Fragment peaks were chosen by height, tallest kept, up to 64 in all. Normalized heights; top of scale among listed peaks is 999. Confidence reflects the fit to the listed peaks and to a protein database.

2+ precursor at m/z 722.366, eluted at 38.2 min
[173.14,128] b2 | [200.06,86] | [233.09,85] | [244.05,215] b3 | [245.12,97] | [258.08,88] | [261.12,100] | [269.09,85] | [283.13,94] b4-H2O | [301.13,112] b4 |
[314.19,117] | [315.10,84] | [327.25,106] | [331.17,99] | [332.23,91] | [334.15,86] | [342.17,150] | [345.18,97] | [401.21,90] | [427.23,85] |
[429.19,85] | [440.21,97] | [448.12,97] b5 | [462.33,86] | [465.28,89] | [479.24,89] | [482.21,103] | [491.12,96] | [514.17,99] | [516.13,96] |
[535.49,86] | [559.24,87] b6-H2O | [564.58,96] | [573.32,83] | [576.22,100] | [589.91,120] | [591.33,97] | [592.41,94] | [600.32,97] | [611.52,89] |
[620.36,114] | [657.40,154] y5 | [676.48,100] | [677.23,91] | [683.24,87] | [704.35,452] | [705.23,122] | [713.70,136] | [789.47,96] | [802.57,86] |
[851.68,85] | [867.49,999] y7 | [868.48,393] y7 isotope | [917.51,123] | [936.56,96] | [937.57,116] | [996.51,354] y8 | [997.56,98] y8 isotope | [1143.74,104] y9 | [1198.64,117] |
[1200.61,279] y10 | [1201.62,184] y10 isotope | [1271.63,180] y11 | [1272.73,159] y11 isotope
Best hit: TAAGFEPIYAFTR
P(correct): 99%
Chemical formula: C68H98N16O19
Calculated mass: 1442.7194 Da
Bonds covered: 6 of 12
Stretches of unproven order: T1-A2, P7-I8, Y9-R13

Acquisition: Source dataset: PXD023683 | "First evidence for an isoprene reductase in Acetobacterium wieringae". Sample details: organism: enrichment culture (Acetobacterium wieringae and Comamonas sp.); material: cells; medium: H2/bicarbonate minimal medium; treatment: no isoprene; time: 10 days. The enzyme used for digestion was trypsin. Precursors were fragmented using HCD; instrument: Orbitrap Fusion Lumos. The fragment scans are low resolution (about ±0.5 m/z).